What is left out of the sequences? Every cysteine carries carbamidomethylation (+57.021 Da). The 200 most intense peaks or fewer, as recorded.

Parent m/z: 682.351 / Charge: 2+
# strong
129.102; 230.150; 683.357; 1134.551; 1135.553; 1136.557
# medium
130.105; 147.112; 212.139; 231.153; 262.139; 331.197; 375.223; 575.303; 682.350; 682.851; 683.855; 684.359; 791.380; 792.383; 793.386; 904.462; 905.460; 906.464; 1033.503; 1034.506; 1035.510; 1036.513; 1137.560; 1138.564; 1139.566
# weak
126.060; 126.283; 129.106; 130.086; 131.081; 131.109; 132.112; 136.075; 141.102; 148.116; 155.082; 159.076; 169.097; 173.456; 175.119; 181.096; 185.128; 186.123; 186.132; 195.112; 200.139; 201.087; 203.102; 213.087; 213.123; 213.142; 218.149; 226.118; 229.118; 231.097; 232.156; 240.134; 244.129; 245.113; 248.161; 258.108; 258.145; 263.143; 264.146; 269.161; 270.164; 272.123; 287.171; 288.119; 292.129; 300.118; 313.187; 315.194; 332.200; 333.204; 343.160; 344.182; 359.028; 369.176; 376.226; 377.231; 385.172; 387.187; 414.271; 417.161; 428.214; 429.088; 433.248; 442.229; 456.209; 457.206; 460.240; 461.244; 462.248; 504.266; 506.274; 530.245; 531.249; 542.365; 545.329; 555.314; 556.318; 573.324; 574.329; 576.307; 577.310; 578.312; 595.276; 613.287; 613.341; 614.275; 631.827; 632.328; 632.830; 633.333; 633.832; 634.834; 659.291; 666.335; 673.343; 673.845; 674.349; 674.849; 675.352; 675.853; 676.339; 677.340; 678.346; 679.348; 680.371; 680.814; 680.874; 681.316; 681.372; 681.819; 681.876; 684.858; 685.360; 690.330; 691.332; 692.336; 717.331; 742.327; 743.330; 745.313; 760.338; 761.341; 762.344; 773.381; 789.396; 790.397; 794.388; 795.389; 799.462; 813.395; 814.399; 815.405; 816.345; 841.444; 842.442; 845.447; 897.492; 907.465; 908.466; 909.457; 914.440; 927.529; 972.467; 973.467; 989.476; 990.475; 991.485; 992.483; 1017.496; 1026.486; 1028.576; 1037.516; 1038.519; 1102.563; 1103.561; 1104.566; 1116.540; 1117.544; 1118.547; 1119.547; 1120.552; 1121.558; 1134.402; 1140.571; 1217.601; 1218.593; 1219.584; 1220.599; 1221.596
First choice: TKTEITDAEIDK (99%)
Mods: none; Backbone bonds with an ion: 11 of 11; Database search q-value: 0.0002; Residues the ladder does not order: none
Ion assignments:
- y1-18, 129.102
- y1-17, 130.086
- y1-18 iso1, 130.105
- y1, 147.112
- y1 iso1, 148.116
- int. AE, 201.087
- int. TE-28, 203.102
- b2-18, 212.139
- int. TE-18, 213.087
- b2-17, 213.123
- b2-18 iso1, 213.142
- int. ID, 229.118
- b2, 230.150
- int. TE, 231.097
- b2 iso1, 231.153
- b2 iso2, 232.156
- y2-18, 244.129
- y2-17, 245.113
- y2, 262.139
- y2 iso1, 263.143
- y2 iso2, 264.146
- int. TDA, 288.119
- b3-18, 313.187
- b3, 331.197
- b3 iso1, 332.200
- b3 iso2, 333.204
- int. TEI, 344.182
- y3, 375.223
- y3 iso1, 376.226
- y7-18^2+, 387.187
- int. TDAE, 417.161
- b4-18, 442.229
- b4, 460.240
- b4 iso1, 461.244
- b4 iso2, 462.248
- y4, 504.266
- a5, 545.329
- b5-18, 555.314
- b5, 573.324
- b5 iso1, 574.329
- y5, 575.303
- y5 iso1, 576.307
- y5 iso2, 577.310
- y5 iso3, 578.312
- y11^2+, 631.827
- y11^2+ iso1, 632.328
- y11^2+ iso2, 632.830
- y11^2+ iso3, 633.333
- precursor-18^2+, 673.343
- precursor-18^2+ iso1, 673.845
- precursor-18^2+ iso2, 674.349
- precursor-18^2+ iso3, 674.849
- precursor^2+, 682.350
- precursor^2+ iso1, 682.851
- y6, 690.330
- y6 iso1, 691.332
- y6 iso2, 692.336
- b7, 789.396
- b7 iso1, 790.397
- y7, 791.380
- y7 iso1, 792.383
- y7 iso2, 793.386
- y7 iso3, 794.388
- y8, 904.462
- y8 iso1, 905.460
- y8 iso2, 906.464
- y8 iso3, 907.465
- b9, 989.476
- y9, 1033.503
- y9 iso1, 1034.506
- y9 iso2, 1035.510
- y9 iso3, 1036.513
- b10, 1102.563
- b10 iso1, 1103.561
- b10 iso2, 1104.566
- y10-18, 1116.540
- y10-18 iso1, 1117.544
- y10-18 iso2, 1118.547
- y10-18 iso3, 1119.547
- y10, 1134.551
- y10 iso1, 1135.553
- y10 iso2, 1136.557
- y10 iso3, 1137.560

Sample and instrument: Proteolysis: trypsin. Fragment spectra were generated by HCD and measured on Orbitrap Fusion.